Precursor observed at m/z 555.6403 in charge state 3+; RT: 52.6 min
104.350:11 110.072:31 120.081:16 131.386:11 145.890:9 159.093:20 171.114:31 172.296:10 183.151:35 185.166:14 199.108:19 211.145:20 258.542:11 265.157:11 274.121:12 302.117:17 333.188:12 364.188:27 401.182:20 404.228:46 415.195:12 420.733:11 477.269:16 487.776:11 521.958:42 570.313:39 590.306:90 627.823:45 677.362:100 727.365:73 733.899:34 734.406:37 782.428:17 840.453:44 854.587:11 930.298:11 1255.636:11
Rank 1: TPLVDWLLHWAGTR
Confidence: very high, 99%
Lower-ranked matches: none in contention
Modified residues: none
Calculated monoisotopic mass: 1663.8835 Da
Intensity explained: 85%
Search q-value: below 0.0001
Taxon: Nitratidesulfovibrio vulgaris
Measured neutral mass: 1663.899 Da
Peak assignments:
333.19 → y3
404.23 → y4
590.31 → y5
727.37 → y6
364.19 → y6²⁺
840.45 → y7
420.73 → y7²⁺
477.27 → y8²⁺
570.31 → y9²⁺
627.82 → y10²⁺
677.36 → y11²⁺
733.90 → y12²⁺
782.43 → y13²⁺
521.96 → y13³⁺
199.11 → b2
171.11 → a2
183.15 → internal-PL-CO
211.15 → internal-PL
274.12 → internal-DW-CO
302.12 → internal-DW
401.18 → internal-VDW
110.07 → imm H
159.09 → imm W
734.41 → y12²⁺+i

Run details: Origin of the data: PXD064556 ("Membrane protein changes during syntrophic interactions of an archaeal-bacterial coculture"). Organisms in this study: Nitratidesulfovibrio vulgaris str. Hildenborough and Methanococcus maripaludis S2. The sample: material: whole cells; medium: CCMA medium, anaerobic, 37 °C; time: stationary phase. Peptides were generated by digestion with trypsin. Measured on Orbitrap Exploris 480 (HCD).